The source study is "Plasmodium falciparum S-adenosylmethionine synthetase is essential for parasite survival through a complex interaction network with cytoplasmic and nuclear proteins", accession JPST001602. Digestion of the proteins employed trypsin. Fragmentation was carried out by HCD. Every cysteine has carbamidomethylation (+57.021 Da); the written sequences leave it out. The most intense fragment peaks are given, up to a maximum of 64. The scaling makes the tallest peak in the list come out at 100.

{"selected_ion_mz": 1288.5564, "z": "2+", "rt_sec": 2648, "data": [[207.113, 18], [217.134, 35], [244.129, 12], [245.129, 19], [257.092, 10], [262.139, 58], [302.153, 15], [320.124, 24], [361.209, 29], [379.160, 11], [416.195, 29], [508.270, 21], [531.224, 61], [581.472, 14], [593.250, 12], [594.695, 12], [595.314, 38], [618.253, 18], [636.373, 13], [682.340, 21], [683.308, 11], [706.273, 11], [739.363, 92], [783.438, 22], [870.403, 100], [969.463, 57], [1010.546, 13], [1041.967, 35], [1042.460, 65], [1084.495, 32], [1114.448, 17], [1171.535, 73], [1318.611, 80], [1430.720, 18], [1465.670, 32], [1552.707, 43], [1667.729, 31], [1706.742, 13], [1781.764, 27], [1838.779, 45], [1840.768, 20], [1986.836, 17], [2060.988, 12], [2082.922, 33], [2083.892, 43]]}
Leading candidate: FGDSSPFGNDSFFSDVMGSSFVDK, probability 99%
Modifications: none
Elemental formula: C115H158N26O40S
Error: +5.2 ppm
Share of listed intensity explained: 80%
Bond coverage: 18 of 23
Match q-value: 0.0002
Neutral mass: 2575.098 Da
Order not shown by the fragments: F1-D3, P6-F7, D23-K24
Identified fragments:
217.134  PF-28 internal
244.129  y2-18
245.129  PF internal
262.139  y2
302.153  PFG internal
320.124  b3
361.209  y3
379.160  GSSF internal
416.195  PFGN internal
508.270  y4
531.224  PFGND internal
595.314  y5
618.253  PFGNDS internal
682.340  y6
739.363  y7
870.403  y8
969.463  y9
1041.967  y19^2
1042.460  y19^2 13C
1084.495  y10
1171.535  y11
1318.611  y12
1465.670  y13
1552.707  y14
1667.729  y15
1781.764  y16
1838.779  y17
2082.922  y19